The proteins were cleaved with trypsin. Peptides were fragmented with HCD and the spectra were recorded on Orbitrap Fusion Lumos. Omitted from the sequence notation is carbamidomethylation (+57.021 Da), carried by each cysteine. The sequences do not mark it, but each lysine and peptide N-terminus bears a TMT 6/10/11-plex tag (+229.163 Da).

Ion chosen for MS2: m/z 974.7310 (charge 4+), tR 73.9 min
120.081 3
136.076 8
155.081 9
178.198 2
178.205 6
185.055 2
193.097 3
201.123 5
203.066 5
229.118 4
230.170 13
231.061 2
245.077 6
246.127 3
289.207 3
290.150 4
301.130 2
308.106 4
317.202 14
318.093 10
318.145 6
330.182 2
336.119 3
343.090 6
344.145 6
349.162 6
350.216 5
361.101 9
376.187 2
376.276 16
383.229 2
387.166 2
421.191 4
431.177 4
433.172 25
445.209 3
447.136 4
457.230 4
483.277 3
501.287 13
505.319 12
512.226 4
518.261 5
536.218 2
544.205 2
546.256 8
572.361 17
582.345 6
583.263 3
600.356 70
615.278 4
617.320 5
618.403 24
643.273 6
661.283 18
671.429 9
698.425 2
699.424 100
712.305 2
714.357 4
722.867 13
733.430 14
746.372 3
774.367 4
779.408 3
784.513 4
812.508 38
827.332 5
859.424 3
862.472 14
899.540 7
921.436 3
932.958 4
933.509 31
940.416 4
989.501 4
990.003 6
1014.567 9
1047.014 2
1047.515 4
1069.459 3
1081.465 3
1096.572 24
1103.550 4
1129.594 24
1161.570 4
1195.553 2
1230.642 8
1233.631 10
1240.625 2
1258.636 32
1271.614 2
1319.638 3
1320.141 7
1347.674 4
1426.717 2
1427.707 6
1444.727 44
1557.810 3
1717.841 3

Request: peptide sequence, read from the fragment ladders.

Precursor m/z 974.7310 at 4+ works out to 3894.895 Da neutral mass.

From the C-terminus, the y series, with water plus one proton (19.018) as its origin:
y1 376.276: +357.258 = K(+229.16)
y2 505.319: +129.043 = E
y3 618.403: +113.084 = L/I
y4 733.430: +115.027 = D
y5 862.472: +129.042 = E
y6 933.509: +71.037 = A
y7 1096.572: +163.063 = Y
y8 1233.631: +137.059 = H
y9 1347.674: +114.043 = N
y10 1444.727: +97.053 = P
y11 1557.810: +113.083 = L/I
y12 1717.841: +160.031 = C(+57.02)
MH+ - last y ion: 2178.06 = a gap, left open

From the N-terminus, the b series, with one proton (1.007) as its origin:
b1 317.202: +316.195 = S with the terminal +229.16
b3 501.287: +184.085 = a gap that fits P + S (order open)
b4 600.356: +99.069 = V
b5 699.424: +99.068 = V
b6 812.508: +113.084 = L/I
b7 899.540: +87.032 = S
b8 1014.567: +115.027 = D
b9 1129.594: +115.027 = D
b10 1258.636: +129.042 = E

The complement of y 1717.841 lies 920.43 from b 1258.636: a gap, left open

Partial sequence: S(184.085 Da)VVLSDDE(920.43 Da)CLPNHYAEDLEK. Each L may be isoleucine.

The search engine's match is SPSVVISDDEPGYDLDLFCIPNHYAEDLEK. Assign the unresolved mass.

PS accounts for the 184.085 gap (calc. 184.085).
PGYDLDLF accounts for the 920.43 gap (calc. 920.428).
Calculated mass 3894.892 Da; observed 3894.895 Da.

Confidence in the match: near certain
Peaks accounted for: 120.081 (immonium F); 136.076 (immonium Y); 155.081 (internal PG); 185.055 (internal SD-H2O); 201.123 (internal IS); 203.066 (internal SD); 229.118 (internal DL); 230.170 (whole tag); 231.061 (internal DD); 245.077 (internal DE); 289.207 (a(1)); 301.130 (internal HY); 308.106 (internal FC); 317.202 (b(1)); 318.093 (internal SDD); 318.145 (internal PGY); 336.119 (internal GYD); 344.145 (internal DLD); 349.162 (internal PNH); 376.187 (internal DLF); 376.276 (y(1)); 383.229 (internal PSVV); 421.191 (internal LFC); 431.177 (internal ISDD); 433.172 (internal PGYD); 447.136 (internal SDDE); 457.230 (internal DLDL); 483.277 (b(3)-H2O); 501.287 (b(3)); 505.319 (y(2)); 512.226 (internal PNHY); 536.218 (internal DLFC); 546.256 (internal PGYDL); 572.361 (a(4)); 582.345 (b(4)-H2O); 583.263 (internal PNHYA); 600.356 (b(4)); 617.320 (y(8)(2+)); 618.403 (y(3)); 661.283 (internal PGYDLD); 671.429 (a(5)); 699.424 (b(5)); 712.305 (internal PNHYAE); 714.357 (y(10)-NH3(2+)); 722.867 (y(10)(2+)); 733.430 (y(4)); 779.408 (y(11)(2+)); 784.513 (a(6)); 812.508 (b(6)); 859.424 (y(12)(2+)); 862.472 (y(5)); 899.540 (b(7)); 932.958 (y(13)(2+)); 933.509 (y(6)); 989.501 (y(14)(2+)); 990.003 (y(14)(2+) isotope); 1014.567 (b(8)); 1047.014 (y(15)(2+)); 1047.515 (y(15)(2+) isotope); 1096.572 (y(7)); 1103.550 (y(16)(2+)); 1129.594 (b(9)); 1230.642 (a(10)); 1233.631 (y(8)); 1240.625 (b(10)-H2O); 1258.636 (b(10)); 1319.638 (y(20)(2+)); 1320.141 (y(20)(2+) isotope); 1347.674 (y(9)); 1426.717 (y(10)-H2O); 1427.707 (y(10)-NH3); 1444.727 (y(10)); 1557.810 (y(11)); 1717.841 (y(12))